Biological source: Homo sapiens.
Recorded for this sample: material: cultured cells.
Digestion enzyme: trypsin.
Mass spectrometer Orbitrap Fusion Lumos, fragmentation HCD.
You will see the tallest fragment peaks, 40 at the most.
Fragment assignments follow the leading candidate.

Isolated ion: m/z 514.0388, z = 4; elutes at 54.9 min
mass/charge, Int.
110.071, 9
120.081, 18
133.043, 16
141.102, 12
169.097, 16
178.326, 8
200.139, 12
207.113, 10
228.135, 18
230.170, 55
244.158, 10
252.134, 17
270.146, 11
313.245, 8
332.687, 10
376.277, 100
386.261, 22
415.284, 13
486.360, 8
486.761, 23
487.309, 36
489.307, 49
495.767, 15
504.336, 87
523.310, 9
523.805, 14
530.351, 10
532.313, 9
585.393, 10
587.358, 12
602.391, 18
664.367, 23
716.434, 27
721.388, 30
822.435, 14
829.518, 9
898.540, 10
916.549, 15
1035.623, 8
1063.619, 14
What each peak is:
y1: 376.28
y2: 504.34
y3: 664.37
y3(2+): 332.69
y4: 721.39
y5: 822.44
y7(2+): 495.77
b2: 489.31
b3: 602.39
b4: 716.43
b5: 829.52
b6: 916.55
b7: 1063.62
b7(2+): 532.31
y2-NH3: 487.31
y2-NH3(2+): 244.16
y7-H2O(2+): 486.76
b6-H2O: 898.54
b7-H2O(2+): 523.31
b7-NH3(2+): 523.81
a7: 1035.62
internal PA-CO: 141.10
internal PA: 169.10
internal LN-CO: 200.14
internal LN: 228.14
internal PAT-H2O: 252.13
internal PAT: 270.15
internal K[TMT6plex]LN: 585.39
imm. F: 120.08
imm. C(cam): 133.04
whole tag: 230.17
ID: MK[TMT6plex]LNISFPATGC[Carbamidomethyl]QK[TMT6plex]
P(correct): 99%
Runners-up: -
Modifications: a TMT 6/10/11-plex tag on K2, carbamidomethylation on C12 and a TMT 6/10/11-plex tag on K14 | Formula: C85[13C]8H155N21[15N]2O24S2 | Calculated mass: 2052.1266 Da | Error: -0.2 ppm | Bond coverage: 11 of 13 | Source protein: Small ribosomal subunit protein eS6 (RPS6, P62753) | Taxon: Homo sapiens | Stretches of unproven order: M1-K2, P8-A9